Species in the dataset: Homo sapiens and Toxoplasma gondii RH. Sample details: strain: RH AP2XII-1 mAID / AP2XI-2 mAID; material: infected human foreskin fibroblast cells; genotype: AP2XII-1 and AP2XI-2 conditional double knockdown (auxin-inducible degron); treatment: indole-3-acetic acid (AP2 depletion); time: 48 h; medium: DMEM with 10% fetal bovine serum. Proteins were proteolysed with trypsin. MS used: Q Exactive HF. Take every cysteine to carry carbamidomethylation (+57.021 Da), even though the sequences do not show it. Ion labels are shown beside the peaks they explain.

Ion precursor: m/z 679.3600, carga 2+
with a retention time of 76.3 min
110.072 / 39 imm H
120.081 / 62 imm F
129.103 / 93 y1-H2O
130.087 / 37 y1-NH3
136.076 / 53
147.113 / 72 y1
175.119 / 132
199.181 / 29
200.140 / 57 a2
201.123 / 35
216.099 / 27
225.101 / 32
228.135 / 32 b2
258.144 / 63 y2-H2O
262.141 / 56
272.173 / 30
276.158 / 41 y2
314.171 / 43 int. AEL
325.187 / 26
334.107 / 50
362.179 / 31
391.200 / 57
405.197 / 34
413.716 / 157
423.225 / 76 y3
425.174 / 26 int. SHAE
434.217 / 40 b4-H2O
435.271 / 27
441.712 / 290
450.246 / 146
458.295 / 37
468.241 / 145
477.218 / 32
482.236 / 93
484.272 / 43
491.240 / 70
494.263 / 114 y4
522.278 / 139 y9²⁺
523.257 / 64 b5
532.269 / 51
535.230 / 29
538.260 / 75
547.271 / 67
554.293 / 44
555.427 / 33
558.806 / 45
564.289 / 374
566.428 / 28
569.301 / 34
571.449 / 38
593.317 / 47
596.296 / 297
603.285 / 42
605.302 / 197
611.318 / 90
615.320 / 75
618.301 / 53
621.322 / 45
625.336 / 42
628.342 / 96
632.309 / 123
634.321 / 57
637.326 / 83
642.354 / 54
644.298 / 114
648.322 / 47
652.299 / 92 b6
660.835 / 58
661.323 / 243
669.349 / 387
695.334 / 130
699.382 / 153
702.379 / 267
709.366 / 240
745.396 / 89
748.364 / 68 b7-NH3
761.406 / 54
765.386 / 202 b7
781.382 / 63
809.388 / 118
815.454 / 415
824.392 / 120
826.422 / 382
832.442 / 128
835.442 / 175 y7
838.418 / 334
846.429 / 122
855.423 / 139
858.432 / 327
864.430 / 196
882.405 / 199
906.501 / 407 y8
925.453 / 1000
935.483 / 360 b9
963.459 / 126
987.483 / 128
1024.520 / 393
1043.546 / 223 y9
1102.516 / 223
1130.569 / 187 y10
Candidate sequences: {"NLSHAELVAFEK": 0.99}
PTMs: none
Chemical formula: C61H96N16O19
Error: +1.2 ppm
Share of listed intensity explained: 21%
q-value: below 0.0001
Neutral mass: 1356.705 Da